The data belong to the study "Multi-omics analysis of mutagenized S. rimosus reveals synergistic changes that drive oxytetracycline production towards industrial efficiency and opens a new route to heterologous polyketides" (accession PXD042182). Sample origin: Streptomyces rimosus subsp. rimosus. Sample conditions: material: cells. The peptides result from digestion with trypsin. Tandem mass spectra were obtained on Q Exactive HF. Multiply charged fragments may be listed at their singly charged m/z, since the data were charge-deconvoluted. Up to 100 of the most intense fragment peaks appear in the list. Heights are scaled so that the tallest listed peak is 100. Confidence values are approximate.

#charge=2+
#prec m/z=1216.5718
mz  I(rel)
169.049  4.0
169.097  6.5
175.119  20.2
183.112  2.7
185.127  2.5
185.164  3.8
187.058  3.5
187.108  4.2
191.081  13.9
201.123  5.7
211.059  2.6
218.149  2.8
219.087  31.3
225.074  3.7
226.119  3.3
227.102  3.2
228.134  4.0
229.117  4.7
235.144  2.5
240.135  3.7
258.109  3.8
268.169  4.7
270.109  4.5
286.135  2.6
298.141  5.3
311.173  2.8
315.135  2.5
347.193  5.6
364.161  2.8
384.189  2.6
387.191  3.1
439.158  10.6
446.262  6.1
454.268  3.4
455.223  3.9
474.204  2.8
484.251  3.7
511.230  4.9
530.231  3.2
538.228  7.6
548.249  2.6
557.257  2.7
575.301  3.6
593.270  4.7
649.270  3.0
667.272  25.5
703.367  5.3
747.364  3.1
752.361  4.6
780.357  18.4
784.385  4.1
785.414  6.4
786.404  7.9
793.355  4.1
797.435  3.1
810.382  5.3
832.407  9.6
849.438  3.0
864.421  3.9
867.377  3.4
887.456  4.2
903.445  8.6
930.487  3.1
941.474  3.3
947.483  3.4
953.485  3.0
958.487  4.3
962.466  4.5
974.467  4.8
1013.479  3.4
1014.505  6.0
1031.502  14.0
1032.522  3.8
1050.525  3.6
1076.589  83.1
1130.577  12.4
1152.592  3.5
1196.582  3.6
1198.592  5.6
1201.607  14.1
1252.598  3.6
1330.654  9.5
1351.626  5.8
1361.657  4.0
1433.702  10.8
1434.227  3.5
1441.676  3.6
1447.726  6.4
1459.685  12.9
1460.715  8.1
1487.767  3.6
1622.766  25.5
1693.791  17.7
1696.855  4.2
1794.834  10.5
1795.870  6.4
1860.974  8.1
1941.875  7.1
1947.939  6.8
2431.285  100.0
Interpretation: VYGGNFTAYEEAVQAEQEVAEK 99%
PTMs: none
Chemical formula: C107H158N26O39
Backbone bonds with an ion: 14 of 21
Protein: ABC transporter ATP-binding protein YheS (yheS2, A0ABY3YRV2)
Position in protein: 218-239
Organism: Streptomyces rimosus
Ion assignments: 347.193 [y3], 446.262 [y4], 575.301 [y5], 703.367 [y6], 832.407 [y7], 903.445 [y8], 1031.502 [y9], 1130.577 [y10], 1201.607 [y11], 1330.654 [y12], 1459.685 [y13], 1622.766 [y14], 1693.791 [y15], 1794.834 [y16], 810.382 [b8], 1013.479 [y9-H2O], 1441.676 [y13-H2O], 962.466 [y17-H2O²⁺], 474.204 [b5-NH3], 793.355 [b8-NH3], 235.144 [a2]